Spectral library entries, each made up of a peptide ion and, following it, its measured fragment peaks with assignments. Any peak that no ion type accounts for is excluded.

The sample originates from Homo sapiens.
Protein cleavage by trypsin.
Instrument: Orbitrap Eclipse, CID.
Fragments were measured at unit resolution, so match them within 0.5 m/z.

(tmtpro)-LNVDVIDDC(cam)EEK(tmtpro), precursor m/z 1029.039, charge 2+
418.33 | 291 b1; 451.35 | 172 y1; 532.33 | 159 b2; 580.36 | 130 y2; 603.48 | 91 a3; 631.39 | 238 b3; 709.40 | 70 y3; 746.46 | 999 b4; 747.49 | 147 b4 isotope; 845.50 | 575 b5
846.50 | 96 b5 isotope; 851.50 | 80 y4-H2O; 869.45 | 846 y4; 870.45 | 95 y4 isotope; 958.65 | 380 b6; 959.52 | 79 b6 isotope; 984.45 | 819 y5; 985.46 | 109 y5 isotope; 1020.12 | 69 precursor-H2O++; 1056.64 | 65 b7-NH3
1073.64 | 659 b7; 1074.62 | 176 b7 isotope; 1099.53 | 558 y6; 1100.44 | 120 y6 isotope; 1188.67 | 677 b8; 1189.65 | 156 b8 isotope; 1212.62 | 549 y7; 1213.62 | 61 y7 isotope; 1311.66 | 936 y8; 1312.70 | 186 y8 isotope
1348.67 | 64 b9; 1426.70 | 421 y9; 1427.72 | 128 y9 isotope; 1477.80 | 131 b10; 1525.76 | 149 y10; 1606.78 | 265 b11; 1607.83 | 108 b11 isotope; 1639.79 | 425 y11; 1640.73 | 96 y11 isotope
ID confidence: 0.99

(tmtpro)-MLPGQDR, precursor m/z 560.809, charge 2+
175.12 | 138 y1; 436.20 | 384 b1; 437.05 | 126 b1 isotope; 549.35 | 999 b2; 550.40 | 163 b2 isotope; 551.66 | 759 precursor-H2O++; 572.33 | 247 y5; 685.35 | 264 y6; 703.40 | 81 b4; 831.56 | 137 b5
946.50 | 726 b6; 947.47 | 157 b6 isotope
ID confidence: 0.99

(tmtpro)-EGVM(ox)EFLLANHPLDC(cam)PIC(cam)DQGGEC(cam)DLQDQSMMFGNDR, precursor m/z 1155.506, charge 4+
461.23 | 242 y4; 608.32 | 320 y5; 609.23 | 85 y5 isotope; 739.34 | 423 y6; 740.32 | 93 y6 isotope; 781.60 | 131 b11++; 858.87 | 106 y14++; 870.39 | 173 y7; 886.67 | 336 b13++; 944.22 | 383 b14++
957.40 | 291 y8; 958.39 | 134 y8 isotope; 980.57 | 285 y17++; 1024.18 | 619 b15++; 1085.42 | 95 y9; 1101.81 | 84 y19++; 1127.51 | 103 y29+++; 1129.26 | 999 b17++; 1182.12 | 120 y20++; 1200.43 | 305 y10
1201.50 | 169 y10 isotope; 1209.28 | 340 b18++; 1221.59 | 171 b8-H2O; 1222.40 | 131 b8-H2O isotope; 1239.53 | 108 b8; 1266.80 | 165 b19++; 1282.67 | 107 a9; 1328.52 | 182 y11; 1329.60 | 131 y11 isotope; 1330.84 | 621 b20++
1359.33 | 243 b21++; 1387.41 | 303 b22++; 1424.74 | 116 b10 or y24++; 1452.18 | 166 b23++; 1532.45 | 78 b24++; 1710.50 | 180 b27++
ID confidence: 0.99